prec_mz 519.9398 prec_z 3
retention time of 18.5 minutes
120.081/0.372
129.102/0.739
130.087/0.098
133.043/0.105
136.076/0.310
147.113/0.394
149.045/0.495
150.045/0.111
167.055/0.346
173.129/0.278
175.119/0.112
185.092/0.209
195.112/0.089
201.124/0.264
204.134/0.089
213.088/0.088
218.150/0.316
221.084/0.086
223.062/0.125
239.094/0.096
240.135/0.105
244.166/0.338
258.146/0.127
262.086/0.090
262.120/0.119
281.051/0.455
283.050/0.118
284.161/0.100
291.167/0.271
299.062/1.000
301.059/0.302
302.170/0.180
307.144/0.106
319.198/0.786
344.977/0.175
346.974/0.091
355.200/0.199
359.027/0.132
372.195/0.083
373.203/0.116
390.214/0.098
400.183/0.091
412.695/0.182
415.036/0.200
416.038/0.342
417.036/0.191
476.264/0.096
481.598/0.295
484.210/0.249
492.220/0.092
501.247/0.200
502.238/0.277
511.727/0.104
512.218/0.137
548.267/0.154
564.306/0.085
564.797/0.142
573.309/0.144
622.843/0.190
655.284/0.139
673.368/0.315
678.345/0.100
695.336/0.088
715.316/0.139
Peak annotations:
- y1 +K, 147.113
- y2 +P, 244.166
- y9++, 573.309
- y10++ +V, 622.843
- y11++ +T, 673.368
- y12+++ +P, 481.598
- b2 +DP, 213.088
- y1-H2O, 129.102
- y1-NH3, 130.087
- y6-NH3++, 372.195
- y9-H2O++, 564.306
- y9-NH3++, 564.797
- a2, 185.092
- C(cam) immonium, 133.043
Candidate peptides:
1) DPTVQKETC[Carbamidomethyl]RVPK (prob. 90%)
Elemental formula: C65H112N20O22S
Mass error: -0.3 ppm
From protein: Prothrombin (f2, A0A8C4GZK5)
Location: 178-190
Species: Dicentrarchus labrax
Precursor neutral mass: 1556.798 Da

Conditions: Sample source (organism): Dicentrarchus labrax. Experimental condition: material: blood serum. enzyme=trypsin. The mass spectrometer was Orbitrap Exploris 480.